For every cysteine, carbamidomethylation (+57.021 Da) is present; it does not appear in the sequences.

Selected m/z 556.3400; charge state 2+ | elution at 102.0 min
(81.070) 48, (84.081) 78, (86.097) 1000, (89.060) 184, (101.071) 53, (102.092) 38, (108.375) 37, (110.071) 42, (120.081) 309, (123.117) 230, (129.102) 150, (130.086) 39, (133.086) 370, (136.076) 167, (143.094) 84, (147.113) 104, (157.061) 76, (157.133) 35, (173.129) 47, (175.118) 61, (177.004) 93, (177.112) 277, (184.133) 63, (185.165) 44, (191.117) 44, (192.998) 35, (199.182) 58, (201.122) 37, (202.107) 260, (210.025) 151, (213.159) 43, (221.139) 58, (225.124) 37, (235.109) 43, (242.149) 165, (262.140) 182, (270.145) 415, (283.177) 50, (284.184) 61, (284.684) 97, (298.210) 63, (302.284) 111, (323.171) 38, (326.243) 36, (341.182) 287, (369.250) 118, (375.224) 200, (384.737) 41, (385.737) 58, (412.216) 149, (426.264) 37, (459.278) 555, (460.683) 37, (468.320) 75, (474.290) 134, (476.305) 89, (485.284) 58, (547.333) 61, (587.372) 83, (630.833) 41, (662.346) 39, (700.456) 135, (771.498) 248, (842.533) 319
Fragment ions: y1 +K = 147.11 | y2 +D = 262.14 | y3 +L = 375.22 | y4 +V = 474.29 | y5 +L = 587.37 | y6 +L = 700.46 | y7 +A = 771.50 | y8 +A = 842.53 | b1 +(fo)-Q = 157.06 | b2 +I = 270.15 | b3 +A = 341.18 | b4 +A = 412.22 | y1-H2O = 129.10 | y1-NH3 = 130.09 | b3-H2O = 323.17 | a2 = 242.15 | prec-H2O^2+ = 547.33 | internal LV-CO = 185.17 | internal LV = 213.16 | internal ALL = 298.21 | internal LLV = 326.24 | internal IAAL = 369.25 | K-NH3 immonium = 84.08 | L/I immonium = 86.10 | Q immonium = 101.07
Peptide: (fo)-QIAALLVLDK (prob. 0.90)
PTMs: formylation on the N-terminus
Elemental formula: C51H90N12O15
Theoretical neutral mass: 1110.6649 Da
Precursor mass error: +0.5 ppm
Share of listed intensity explained: 50%
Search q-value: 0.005
Protein's organism: Ectocarpus siliculosus

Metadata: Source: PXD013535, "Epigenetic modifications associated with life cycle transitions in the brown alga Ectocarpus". In terms of species, the sample is from Ectocarpus siliculosus. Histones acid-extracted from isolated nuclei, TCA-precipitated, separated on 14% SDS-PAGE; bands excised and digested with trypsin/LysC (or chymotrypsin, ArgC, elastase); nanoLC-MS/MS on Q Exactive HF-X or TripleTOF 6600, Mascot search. Conditions of this sample: strain: Ec32; material: histones from isolated nuclei; extract: acid-extracted histones, SDS-PAGE gel band, protease digest. Protein digestion was performed with trypsin. Acquisition details: instrument Q Exactive HF-X, fragmentation HCD.